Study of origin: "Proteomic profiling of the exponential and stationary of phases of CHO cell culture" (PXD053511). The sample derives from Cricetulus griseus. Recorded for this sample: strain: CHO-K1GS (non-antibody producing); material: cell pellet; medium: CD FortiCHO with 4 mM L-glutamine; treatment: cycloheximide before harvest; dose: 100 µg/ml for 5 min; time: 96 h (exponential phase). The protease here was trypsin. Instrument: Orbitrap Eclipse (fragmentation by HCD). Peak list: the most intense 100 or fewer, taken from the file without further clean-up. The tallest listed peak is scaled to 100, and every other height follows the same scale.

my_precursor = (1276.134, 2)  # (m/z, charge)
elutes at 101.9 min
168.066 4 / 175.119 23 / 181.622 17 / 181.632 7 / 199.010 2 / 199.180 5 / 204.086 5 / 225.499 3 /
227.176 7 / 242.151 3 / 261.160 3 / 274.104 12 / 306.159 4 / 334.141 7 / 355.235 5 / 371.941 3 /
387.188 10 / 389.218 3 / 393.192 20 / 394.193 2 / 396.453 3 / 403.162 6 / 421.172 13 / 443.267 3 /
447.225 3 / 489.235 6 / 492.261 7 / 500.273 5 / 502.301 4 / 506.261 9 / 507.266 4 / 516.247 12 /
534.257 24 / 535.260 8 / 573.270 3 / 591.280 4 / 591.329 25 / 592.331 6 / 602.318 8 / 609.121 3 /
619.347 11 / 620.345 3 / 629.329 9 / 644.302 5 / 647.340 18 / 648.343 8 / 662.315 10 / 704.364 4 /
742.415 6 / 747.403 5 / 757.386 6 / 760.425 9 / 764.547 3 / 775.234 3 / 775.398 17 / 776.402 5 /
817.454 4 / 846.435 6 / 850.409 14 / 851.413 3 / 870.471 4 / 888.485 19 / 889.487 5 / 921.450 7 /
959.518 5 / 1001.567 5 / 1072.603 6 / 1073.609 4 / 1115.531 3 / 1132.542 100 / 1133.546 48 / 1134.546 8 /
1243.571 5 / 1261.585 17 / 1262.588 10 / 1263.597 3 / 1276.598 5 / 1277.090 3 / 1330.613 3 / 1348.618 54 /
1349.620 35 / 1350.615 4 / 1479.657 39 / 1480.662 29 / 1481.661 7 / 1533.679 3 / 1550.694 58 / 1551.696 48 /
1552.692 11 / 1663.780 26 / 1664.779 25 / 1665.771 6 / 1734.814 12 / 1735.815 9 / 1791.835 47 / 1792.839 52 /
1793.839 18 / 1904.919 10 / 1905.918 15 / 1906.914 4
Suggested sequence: LISGEFIGALAMSEPNAGSDVVSMR
Probability correct: 99%
Other contenders: nothing close
Modifications: none
Calculated mass: 2550.2458 Da
Matched intensity: 82%
Bond coverage: 18 of 24
Protein's organism: Cricetulus griseus
Observed mass: 2550.253 Da
Stretches of unproven order: S3-E5, P15-N16, G18-D20
Peak annotations:
175.119	y_1
199.180	a_2
227.176	b_2
242.151	int IGA
261.160	int FI
274.104	int SGE
306.159	y_2
334.141	int GEF
355.235	int IGAL
387.188	int ISGE
389.218	int FIGA
393.192	y_3
394.193	y_3 M+1
421.172	int SGEF
447.225	int GEFI
492.261	y_4
500.273	b_5
591.329	y_5
592.331	y_5 M+1
619.347	a_6
620.345	a_6 M+1
629.329	b_6-H2O
647.340	b_6
648.343	b_6 M+1
742.415	b_7-H2O
760.425	b_7
817.454	b_8
850.409	y_8
851.413	y_8 M+1
870.471	b_9-H2O
888.485	b_9
889.487	b_9 M+1
921.450	y_9
1001.567	b_10
1072.603	b_11
1073.609	b_11 M+1
1132.542	y_11
1133.546	y_11 M+1
1134.546	y_11 M+2
1243.571	y_12-H2O
1261.585	y_12
1262.588	y_12 M+1
1263.597	y_12 M+2
1330.613	y_13-H2O
1348.618	y_13
1349.620	y_13 M+1
1350.615	y_13 M+2
1479.657	y_14
1480.662	y_14 M+1
1481.661	y_14 M+2
1533.679	y_15-NH3
1550.694	y_15
1551.696	y_15 M+1
1552.692	y_15 M+2
1663.780	y_16
1664.779	y_16 M+1
1665.771	y_16 M+2
1734.814	y_17
1735.815	y_17 M+1
1791.835	y_18
1792.839	y_18 M+1
1793.839	y_18 M+2
1904.919	y_19
1905.918	y_19 M+1
1906.914	y_19 M+2